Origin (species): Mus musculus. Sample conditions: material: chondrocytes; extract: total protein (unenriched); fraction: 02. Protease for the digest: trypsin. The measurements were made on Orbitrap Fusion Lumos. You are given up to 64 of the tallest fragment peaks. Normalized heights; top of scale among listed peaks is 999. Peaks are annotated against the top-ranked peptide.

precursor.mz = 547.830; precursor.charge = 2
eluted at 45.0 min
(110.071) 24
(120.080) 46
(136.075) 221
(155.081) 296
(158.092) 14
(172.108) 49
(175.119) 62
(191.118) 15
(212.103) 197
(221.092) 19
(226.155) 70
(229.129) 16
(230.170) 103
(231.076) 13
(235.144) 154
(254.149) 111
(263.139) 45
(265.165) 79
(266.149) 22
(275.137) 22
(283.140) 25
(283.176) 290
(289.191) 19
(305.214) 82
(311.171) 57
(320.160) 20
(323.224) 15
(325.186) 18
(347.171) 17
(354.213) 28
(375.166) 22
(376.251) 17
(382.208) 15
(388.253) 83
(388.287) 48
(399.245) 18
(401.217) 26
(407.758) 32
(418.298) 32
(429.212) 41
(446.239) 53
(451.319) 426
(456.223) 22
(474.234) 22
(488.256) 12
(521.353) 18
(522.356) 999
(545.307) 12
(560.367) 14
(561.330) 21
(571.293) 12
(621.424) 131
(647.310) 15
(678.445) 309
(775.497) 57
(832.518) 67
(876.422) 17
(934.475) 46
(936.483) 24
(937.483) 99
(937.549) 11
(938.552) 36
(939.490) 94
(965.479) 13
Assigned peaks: 136.08 Y immonium | 155.08 internal GP | 212.10 internal GPG | 221.09 internal YG | 235.14 a2 | 254.15 internal PGV | 263.14 b2 | 305.21 cleaved tag | 311.17 internal GPGV | 320.16 b3 | 325.19 internal PGVA | 375.17 internal YGPG | 388.25 y5++ | 446.24 a5 | 451.32 y1 | 456.22 b5-H2O | 474.23 b5 | 522.36 y2 | 621.42 y3 | 678.45 y4 | 775.50 y5 | 832.52 y6
Peptide matches:
- VYGPGVAK[TMTpro] 0.99
Bond coverage: 6 of 7; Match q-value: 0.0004; Neutral mass: 1093.645 Da; Residues whose order the peaks leave open: V1-Y2